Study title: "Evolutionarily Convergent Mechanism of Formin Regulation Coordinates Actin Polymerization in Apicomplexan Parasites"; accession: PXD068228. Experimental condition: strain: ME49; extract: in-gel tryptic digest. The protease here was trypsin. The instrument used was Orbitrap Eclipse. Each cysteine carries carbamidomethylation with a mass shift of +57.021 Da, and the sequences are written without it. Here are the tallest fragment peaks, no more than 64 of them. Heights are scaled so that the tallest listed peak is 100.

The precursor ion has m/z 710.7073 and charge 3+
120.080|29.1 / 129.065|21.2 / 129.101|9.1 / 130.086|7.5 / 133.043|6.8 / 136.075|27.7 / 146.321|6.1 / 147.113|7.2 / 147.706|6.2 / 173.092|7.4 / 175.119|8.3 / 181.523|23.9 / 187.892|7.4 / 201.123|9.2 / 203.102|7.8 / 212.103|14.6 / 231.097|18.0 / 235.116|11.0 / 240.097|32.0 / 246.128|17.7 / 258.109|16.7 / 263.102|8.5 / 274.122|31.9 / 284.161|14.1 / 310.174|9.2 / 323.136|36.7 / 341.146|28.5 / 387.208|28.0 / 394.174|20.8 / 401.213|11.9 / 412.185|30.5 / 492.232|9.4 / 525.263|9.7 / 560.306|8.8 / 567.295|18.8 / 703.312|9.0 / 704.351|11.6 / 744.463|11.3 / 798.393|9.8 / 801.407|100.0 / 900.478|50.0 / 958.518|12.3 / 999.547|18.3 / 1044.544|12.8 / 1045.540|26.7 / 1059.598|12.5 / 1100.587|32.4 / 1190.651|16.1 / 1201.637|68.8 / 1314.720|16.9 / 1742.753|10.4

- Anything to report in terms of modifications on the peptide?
  No, there is none to report.

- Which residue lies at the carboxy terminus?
  It is lysine (K).

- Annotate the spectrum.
  y1 (147.113); y2 (310.174); y4 (567.295); y5 (704.351); y6 (801.407); y6++ (401.213); y7 (900.478); y8 (999.547); y9 (1100.587); y10 (1201.637); y11 (1314.720); b2 (258.109); b6 (703.312); y1-H2O (129.101); y1-NH3 (130.086); b2-H2O (240.097); b3-H2O (341.146); b4-H2O (412.185); b5-H2O (525.263); b7-H2O (798.393); int TA (173.092); int TV (201.123); int TT (203.102); int LC-CO (246.128); int LC (274.122); int LCL (387.208); immonium C(cam) (133.043); immonium Y (136.075)

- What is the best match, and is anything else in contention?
  EQTALCLITTVVPHWAYK
Conf.: firm

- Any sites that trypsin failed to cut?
  It has none.

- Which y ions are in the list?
  y1, y2, y4, y5, y6, y7, y8, y9, y10 and y11.